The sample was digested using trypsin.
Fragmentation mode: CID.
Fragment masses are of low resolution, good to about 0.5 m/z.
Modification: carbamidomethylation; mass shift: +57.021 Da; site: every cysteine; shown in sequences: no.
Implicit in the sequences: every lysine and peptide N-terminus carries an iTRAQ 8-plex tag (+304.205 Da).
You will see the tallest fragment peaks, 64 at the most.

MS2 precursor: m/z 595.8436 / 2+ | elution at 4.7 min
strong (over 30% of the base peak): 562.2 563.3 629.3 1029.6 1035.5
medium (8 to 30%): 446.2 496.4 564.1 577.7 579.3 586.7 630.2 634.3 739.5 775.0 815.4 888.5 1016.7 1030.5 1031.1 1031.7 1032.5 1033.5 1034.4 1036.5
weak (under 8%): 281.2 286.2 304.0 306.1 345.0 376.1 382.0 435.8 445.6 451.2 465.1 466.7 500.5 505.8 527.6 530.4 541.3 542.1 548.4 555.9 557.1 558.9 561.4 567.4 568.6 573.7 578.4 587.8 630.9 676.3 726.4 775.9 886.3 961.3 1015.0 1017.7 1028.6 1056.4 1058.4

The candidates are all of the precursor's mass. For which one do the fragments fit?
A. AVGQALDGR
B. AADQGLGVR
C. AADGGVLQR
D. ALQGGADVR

Select C (AADGGVLQR). b and y ions with a match: 3 for A, 5 for B, 8 for C and 3 for D.

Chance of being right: 95%
Peak annotations:
b(3): 562.2
y(6): 629.3
precursor-H2O++: 586.7
y(6) isotope: 630.2
b(7): 888.5
y(8): 815.4
y(2)-NH3: 286.2
y(7)-H2O: 726.4
b(1): 376.1
b(5): 676.3